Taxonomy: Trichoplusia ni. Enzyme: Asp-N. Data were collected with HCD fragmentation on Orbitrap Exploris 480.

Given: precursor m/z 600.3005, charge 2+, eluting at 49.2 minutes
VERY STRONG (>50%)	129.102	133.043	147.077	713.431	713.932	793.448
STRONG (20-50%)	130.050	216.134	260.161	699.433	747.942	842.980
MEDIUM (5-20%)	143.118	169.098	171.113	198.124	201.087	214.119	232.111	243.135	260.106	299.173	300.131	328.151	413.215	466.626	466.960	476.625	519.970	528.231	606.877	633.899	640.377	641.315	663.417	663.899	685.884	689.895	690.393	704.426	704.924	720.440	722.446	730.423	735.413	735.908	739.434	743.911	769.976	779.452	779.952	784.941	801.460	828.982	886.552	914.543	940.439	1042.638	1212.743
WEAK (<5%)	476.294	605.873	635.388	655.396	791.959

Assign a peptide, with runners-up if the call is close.
LGQNPTEAELQ
Estimated confidence: confident, 99%
Also possible: n/a

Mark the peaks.
130.05 (y1-17); 143.12 (a2); 147.08 (y1); 171.11 (b2); 243.14 (y2-17); 260.16 (y2); 299.17 (b3); 300.13 (internal-GQN); 328.15 (internal-PTE); 413.22 (b4); 528.23 (internal-PTEAE); 641.32 (internal-PTEAEL); 940.44 (b9)

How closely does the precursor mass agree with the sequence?
Taking 600.2988 as the calculated m/z, the error equals +2.9 ppm.

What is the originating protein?
Calmodulin isoform X1 (LOC113505800, A0A7E5WVW2), residues 44 to 54.

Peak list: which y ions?
y1 and y2.